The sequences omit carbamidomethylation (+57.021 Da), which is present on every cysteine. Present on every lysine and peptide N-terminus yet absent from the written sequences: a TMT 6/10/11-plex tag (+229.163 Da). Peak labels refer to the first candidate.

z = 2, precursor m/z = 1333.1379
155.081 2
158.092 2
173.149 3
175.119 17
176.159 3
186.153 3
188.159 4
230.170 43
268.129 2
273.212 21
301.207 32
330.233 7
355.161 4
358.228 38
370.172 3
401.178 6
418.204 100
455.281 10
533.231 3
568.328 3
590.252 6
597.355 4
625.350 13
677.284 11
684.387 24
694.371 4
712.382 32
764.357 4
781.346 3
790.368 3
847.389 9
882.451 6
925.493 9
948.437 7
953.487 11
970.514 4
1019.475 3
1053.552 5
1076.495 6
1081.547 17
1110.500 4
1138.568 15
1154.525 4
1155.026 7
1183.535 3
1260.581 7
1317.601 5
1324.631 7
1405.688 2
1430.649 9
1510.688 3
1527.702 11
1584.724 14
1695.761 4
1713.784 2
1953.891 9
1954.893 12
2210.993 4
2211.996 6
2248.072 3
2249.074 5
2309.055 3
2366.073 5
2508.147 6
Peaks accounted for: internal-GP = 155.08, y1-17 = 158.09, y1 = 175.12, intact tag = 230.17, internal-GPP[Oxidation] = 268.13, a1 = 273.21, b1 = 301.21, a2 = 330.23, internal-PP[Oxidation]GS = 355.16, b2 = 358.23, internal-P[Oxidation]GAQ = 370.17, y4-17 = 401.18, y4 = 418.20, b3 = 455.28, y5 = 533.23, b4 = 568.33, y6 = 590.25, a5 = 597.36, b5 = 625.35, y7 = 677.28, a6 = 684.39, b6-18 = 694.37, b6 = 712.38, y17^2+ = 764.36, y8 = 790.37, y9 = 847.39, b8 = 882.45, a9 = 925.49, y10 = 948.44, b9 = 953.49, y11 = 1019.48, a10 = 1053.55, y12 = 1076.50, b10 = 1081.55, b11 = 1138.57, y26^2+ = 1154.53, y26^2+ 13C = 1155.03, y14 = 1260.58, y15 = 1317.60, prec-17^2+ = 1324.63, b14 = 1405.69, y16 = 1430.65, y17-17 = 1510.69, y17 = 1527.70, y18 = 1584.72, y19-17 = 1695.76, y22 = 1953.89, y22 13C = 1954.89, y25 = 2210.99, y25 13C = 2212.00, b24 = 2248.07, b24 13C = 2249.07
Candidate peptides:
  AGPP[Oxidation]GSP[Oxidation]GAQGPP[Oxidation]GPSGATGLSGDGGER - 75%
  other - 25%
Precursor neutral mass: 2664.261 Da

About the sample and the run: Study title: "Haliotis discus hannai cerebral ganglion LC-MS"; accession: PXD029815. The sample originates from Haliotis discus hannai. Sample details: run type: fraction series; material: cerebral ganglion; time of day: 00:00 (group D) and 12:00 (group L) mixed in TMT set. Digestion: trypsin. Acquisition: HCD on LTQ FT.